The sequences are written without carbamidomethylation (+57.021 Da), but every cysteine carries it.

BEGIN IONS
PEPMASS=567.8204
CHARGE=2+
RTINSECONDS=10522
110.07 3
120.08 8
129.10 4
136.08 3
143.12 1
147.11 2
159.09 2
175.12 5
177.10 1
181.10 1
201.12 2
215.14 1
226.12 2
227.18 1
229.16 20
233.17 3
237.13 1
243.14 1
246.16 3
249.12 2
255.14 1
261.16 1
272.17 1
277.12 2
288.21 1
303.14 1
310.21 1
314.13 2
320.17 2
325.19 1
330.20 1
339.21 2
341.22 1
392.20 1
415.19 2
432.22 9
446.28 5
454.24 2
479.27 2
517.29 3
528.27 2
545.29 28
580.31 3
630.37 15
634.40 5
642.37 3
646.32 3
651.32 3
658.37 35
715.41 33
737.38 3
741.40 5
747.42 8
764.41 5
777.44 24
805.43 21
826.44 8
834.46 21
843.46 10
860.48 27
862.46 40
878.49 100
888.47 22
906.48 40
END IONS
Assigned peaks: 229.16 y2+, 330.20 y3+, 320.17 b2+, 545.29 b4+, 658.37 b5+, 805.43 b6+, 906.48 b7+, 303.14 b2-NH3+, 888.47 b7-H2O+, 517.29 a4+, 630.37 a5+, 777.44 a6+, 878.49 a7+, 339.21 internal PQL, 120.08 immonium F, 136.08 immonium Y
Peptide matches:
1) RYPQLFTPL: 0.98
Modifications: none
Precursor error: +2.6 ppm
Intensity explained: 56%
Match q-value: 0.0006
Observed mass: 1133.626 Da
Order not fixed by the main ion series: R1-Y2, P3-Q4, P8-L9

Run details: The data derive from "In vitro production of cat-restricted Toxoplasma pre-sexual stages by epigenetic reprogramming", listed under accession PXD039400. The study covers Homo sapiens and Toxoplasma gondii RH. Sample conditions: strain: RH AP2XII-1 mAID / AP2XI-2 mAID; material: infected human foreskin fibroblast cells; genotype: AP2XII-1 and AP2XI-2 conditional double knockdown (auxin-inducible degron); treatment: indole-3-acetic acid (AP2 depletion); time: 48 h; medium: DMEM with 10% fetal bovine serum. The proteins had been digested by trypsin. Instrument: Q Exactive HF.